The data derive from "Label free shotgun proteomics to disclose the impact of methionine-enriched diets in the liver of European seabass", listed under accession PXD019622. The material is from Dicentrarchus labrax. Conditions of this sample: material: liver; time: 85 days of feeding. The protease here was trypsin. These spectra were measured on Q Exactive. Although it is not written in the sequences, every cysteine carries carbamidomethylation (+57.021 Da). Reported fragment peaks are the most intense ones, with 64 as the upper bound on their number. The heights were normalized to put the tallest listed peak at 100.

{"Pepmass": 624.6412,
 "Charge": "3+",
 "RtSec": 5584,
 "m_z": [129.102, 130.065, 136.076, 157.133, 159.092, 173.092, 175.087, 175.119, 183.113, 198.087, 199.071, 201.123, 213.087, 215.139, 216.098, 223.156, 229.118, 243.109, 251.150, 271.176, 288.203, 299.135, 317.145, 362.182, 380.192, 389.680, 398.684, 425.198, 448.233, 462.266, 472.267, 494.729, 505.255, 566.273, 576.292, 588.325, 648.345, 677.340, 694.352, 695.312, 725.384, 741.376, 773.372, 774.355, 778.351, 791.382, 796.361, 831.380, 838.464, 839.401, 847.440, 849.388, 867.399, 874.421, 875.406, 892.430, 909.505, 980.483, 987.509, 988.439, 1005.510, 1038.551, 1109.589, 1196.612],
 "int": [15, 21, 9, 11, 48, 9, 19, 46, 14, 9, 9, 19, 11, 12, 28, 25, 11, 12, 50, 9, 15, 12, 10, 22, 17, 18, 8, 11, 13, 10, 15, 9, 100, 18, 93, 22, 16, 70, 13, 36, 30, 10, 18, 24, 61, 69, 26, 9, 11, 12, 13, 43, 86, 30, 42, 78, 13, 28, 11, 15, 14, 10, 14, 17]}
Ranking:
1. HLEWETAITNTAGCLR (80%)
2. HLEWETALTNTAGCLR (20%)
I/L variants: identical fragment masses.
Identified fragments for the leading candidate: imm(W) 159.092 | int. TA 173.092 | y1 175.119 | int. TN-H2O 198.087 | int. IT 215.139 | int. TN 216.098 | a2 223.156 | b2 251.150 | y2-NH3 271.176 | y2 288.203 | int. TNT-H2O 299.135 | int. TNT 317.145 | b3-H2O 362.182 | b3 380.192 | b6-H2O(2+) 389.680 | b6(2+) 398.684 | b7-H2O(2+) 425.198 | y3 448.233 | y4 505.255 | b4 566.273 | y5 576.292 | y6 677.340 | b5 695.312 | y7-H2O 773.372 | y7-NH3 774.355 | b6-H2O 778.351 | y7 791.382 | b6 796.361 | a7 839.401 | b7 867.399 | y8-H2O 874.421 | y8-NH3 875.406 | y8 892.430 | b8 980.483 | y9-H2O 987.509 | y9 1005.510